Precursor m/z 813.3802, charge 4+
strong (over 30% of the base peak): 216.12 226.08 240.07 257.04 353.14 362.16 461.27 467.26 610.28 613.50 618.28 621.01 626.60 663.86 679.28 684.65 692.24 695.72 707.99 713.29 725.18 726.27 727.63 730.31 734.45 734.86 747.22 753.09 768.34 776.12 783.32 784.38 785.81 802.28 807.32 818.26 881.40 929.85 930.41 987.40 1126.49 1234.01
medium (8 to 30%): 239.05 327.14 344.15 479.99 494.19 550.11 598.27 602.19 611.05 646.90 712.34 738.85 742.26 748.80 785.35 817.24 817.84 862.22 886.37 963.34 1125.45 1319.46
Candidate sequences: {"QQLENTANTDYNPQHEEIDNLANHVQSK": 0.99}
Modified residues: none
Monoisotopic mass: 3249.4923 Da
Source protein: Uncharacterized protein (Tery_3250, Q10ZG0)
Taxon: Trichodesmium erythraeum
Matched peaks: y7 783.32; y16++ 930.41; y21++ 1234.01; y4 461.27; y19++ 1126.49; y17++ 987.40; y3 362.16; y15++ 881.40; b2 257.04; y7 isotope 784.38; y3-H2O 344.15; y14++ 817.84; y13++ 748.80; y5 598.27; b2-H2O 239.05; y6 712.34; y10 1125.45; y23++ 1319.46

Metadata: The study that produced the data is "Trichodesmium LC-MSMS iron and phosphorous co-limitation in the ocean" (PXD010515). Sample: Trichodesmium erythraeum IMS101. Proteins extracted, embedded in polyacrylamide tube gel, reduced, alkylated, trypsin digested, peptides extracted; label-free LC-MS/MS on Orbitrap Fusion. Sample details: strain: IMS101. The digest was prepared with trypsin. The instrument was Orbitrap Fusion. The fragment scans are low resolution (about ±0.5 m/z).